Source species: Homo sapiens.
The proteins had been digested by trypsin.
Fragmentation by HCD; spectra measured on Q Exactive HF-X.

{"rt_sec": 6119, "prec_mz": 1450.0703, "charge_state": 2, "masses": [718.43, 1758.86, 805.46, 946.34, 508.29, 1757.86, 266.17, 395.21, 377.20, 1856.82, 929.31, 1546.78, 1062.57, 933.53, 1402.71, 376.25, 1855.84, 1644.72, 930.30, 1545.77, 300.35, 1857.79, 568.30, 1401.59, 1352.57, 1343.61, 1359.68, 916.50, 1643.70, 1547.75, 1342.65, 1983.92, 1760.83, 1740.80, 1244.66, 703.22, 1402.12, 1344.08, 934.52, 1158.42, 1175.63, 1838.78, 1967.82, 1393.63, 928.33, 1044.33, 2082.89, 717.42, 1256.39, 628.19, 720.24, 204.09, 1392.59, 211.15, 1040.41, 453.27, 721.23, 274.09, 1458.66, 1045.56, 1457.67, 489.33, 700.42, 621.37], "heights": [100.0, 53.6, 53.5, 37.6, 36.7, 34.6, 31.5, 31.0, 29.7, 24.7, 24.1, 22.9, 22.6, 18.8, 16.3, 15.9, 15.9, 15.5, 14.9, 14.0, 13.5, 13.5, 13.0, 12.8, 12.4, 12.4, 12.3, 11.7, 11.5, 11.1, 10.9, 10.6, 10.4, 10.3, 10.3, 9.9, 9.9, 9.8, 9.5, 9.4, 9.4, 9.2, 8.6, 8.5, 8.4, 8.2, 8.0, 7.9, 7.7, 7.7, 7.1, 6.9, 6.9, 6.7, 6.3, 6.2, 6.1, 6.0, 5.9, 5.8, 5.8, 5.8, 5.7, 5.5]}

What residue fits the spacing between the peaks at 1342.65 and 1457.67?
Here the gap is 115.02, a match for aspartate (D) with its residue mass of 115.03.

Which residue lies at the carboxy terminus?
Lysine, K.

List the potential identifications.
GFNGC[+57.0215]DS[+79.9663]PEPDGEDS[+79.9663]LEQSPLLEDK[+4.0251] (99%)

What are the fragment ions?
211.15 (int(PL)) | 266.17 (y2) | 377.20 (y3-H2O) | 395.21 (y3) | 453.27 (int(PLLE)) | 508.29 (y4) | 568.30 (int(PLLED)) | 621.37 (y5) | 700.42 (y6-H2O) | 718.43 (y6) | 720.24 (b7-H3PO4) | 805.46 (y7) | 916.50 (y8-NH3) | 933.53 (y8) | 946.34 (b9-H3PO4) | 1044.33 (b9) | 1062.57 (y9) | 1158.42 (b11-H3PO4) | 1175.63 (y10) | 1244.66 (y11-H3PO4) | 1256.39 (b11) | 1342.65 (y11) | 1457.67 (y12) | 1545.77 (y14-H3PO4) | 1546.78 (y14-H3PO4 isotope) | 1757.86 (y16-H3PO4) | 1758.86 (y16-H3PO4 isotope) | 1838.78 (y16-NH3) | 1855.84 (y16) | 1967.82 (y17-NH3) | 1983.92 (y18-H3PO4)

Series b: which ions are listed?
b9 and b11.

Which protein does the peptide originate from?
Myocyte-specific enhancer factor 2D (MEF2D, Q14814), residues 92 to 116.